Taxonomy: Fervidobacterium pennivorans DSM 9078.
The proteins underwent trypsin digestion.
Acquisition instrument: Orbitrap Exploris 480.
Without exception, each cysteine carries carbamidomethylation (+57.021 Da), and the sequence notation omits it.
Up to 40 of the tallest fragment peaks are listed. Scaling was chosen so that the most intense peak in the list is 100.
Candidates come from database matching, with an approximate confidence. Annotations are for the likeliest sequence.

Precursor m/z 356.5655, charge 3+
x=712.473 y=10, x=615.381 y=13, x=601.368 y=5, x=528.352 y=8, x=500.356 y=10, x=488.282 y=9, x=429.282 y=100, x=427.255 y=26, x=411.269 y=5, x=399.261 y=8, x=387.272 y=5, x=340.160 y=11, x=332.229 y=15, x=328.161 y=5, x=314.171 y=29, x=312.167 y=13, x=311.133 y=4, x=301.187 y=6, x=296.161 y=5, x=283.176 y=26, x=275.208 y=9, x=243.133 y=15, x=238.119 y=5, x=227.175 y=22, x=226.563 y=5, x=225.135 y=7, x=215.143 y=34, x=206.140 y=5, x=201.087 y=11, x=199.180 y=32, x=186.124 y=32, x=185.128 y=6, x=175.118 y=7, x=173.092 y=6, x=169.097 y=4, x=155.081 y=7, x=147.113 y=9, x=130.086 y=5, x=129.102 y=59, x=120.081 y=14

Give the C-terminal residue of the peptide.
Lysine, i.e. K.

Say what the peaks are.
  429.28 y4
  129.10 y1-H2O
  215.14 y4++
  186.12 internal GK
  199.18 a2
  314.17 internal LEA
  427.26 b4
  283.18 internal PGK
  227.18 b2
  332.23 y3
  243.13 internal LE
  201.09 internal EA
  712.47 y7
  147.11 y1
  275.21 y2
  528.35 y5
  399.26 a4
  155.08 internal PG
  173.09 internal EA-CO
  185.13 internal AL
  411.27 y4-H2O
  130.09 y1-NH3
  296.16 internal LEA-H2O

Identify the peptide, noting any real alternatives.
ILEALVPGKK (prob. 99%)